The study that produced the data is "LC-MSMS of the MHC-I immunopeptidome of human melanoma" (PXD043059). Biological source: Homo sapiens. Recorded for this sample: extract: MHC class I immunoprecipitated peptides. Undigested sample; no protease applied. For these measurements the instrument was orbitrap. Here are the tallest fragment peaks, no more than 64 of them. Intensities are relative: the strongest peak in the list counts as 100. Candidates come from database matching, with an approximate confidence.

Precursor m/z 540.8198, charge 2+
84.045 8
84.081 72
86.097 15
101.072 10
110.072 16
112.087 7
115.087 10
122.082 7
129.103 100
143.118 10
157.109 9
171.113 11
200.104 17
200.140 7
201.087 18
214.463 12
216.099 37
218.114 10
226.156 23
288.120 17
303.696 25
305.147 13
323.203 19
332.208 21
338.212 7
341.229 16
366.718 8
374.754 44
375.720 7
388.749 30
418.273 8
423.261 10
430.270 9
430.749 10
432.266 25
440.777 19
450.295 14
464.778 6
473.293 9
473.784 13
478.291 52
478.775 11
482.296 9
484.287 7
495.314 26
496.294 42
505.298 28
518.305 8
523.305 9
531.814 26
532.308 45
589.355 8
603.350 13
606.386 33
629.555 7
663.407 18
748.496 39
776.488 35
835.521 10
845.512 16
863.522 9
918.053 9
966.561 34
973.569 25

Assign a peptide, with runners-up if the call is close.
RLAHKGISQA
Posterior probability: 99%

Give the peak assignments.
m/z 84.045: Imm-Q-NH3
m/z 84.081: Imm-K-NH3
m/z 86.097: Imm-L/I
m/z 101.072: Imm-Q
m/z 110.072: Imm-H
m/z 112.087: Imm-R-NH3
m/z 143.118: int(GI-CO)
m/z 171.113: int(GI)
m/z 200.104: y2-H2O
m/z 201.087: y2-NH3
m/z 216.099: int(SQ)
m/z 218.114: y2
m/z 288.120: y3-NH3
m/z 303.696: b5 2+
m/z 305.147: y3
m/z 323.203: b6-H2O 2+
m/z 332.208: b6 2+
m/z 341.229: b3
m/z 388.749: b7 2+
m/z 423.261: b8-H2O 2+
m/z 432.266: b8 2+
m/z 450.295: a4
m/z 478.291: b4
m/z 496.294: b9 2+
m/z 531.814: prec-H2O 2+
m/z 532.308: prec-NH3 2+
m/z 589.355: b5-NH3
m/z 603.350: y6
m/z 606.386: b5
m/z 663.407: b6
m/z 748.496: a7
m/z 776.488: b7
m/z 845.512: b8-H2O
m/z 863.522: b8
m/z 973.569: b9-H2O

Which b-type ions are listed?
b3, b4, b5, b6, b7, b8 and b9.

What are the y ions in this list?
y2, y3 and y6.

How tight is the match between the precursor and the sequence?
The m/z calculates to 540.8173, so the error is +4.7 ppm.